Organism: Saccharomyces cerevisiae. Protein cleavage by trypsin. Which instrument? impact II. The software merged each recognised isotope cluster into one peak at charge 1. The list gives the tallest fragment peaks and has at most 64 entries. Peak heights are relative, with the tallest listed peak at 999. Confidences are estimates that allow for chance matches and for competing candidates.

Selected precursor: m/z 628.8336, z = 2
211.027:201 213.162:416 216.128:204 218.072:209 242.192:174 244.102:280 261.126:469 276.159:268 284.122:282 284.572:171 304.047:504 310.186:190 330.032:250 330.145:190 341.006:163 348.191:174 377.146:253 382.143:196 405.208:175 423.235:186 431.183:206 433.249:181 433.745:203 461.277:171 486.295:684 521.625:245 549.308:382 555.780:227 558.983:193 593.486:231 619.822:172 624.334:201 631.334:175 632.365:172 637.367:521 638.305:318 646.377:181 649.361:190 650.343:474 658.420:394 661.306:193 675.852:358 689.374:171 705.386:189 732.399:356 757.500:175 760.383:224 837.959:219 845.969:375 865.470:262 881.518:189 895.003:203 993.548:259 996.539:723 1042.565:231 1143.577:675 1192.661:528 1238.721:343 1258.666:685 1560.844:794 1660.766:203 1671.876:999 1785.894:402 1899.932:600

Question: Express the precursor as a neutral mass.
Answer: 1255.653 Da [(m/z − 1.00728) × 2].

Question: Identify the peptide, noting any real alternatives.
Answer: LM[Oxidation]SFLYPLEK
Posterior probability: 99%

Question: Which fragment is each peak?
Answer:
| m/z | ion |
|---|---|
| 261.126 | b2 |
| 276.159 | y2 |
| 330.145 | b3-H2O |
| 486.295 | y4 |
| 619.822 | precursor-H2O^2 |
| 631.334 | y5-H2O |
| 649.361 | y5 |
| 996.539 | y8 |
| 1143.577 | y9 |

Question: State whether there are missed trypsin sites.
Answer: No missed cleavages.

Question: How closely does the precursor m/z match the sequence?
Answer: The m/z should be 628.8334 in theory, so the error is +0.3 ppm.

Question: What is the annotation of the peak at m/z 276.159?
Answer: The signal at m/z 276.159 is annotated y2: the last 2 residues (EK), charge 1+.

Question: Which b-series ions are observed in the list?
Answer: b2.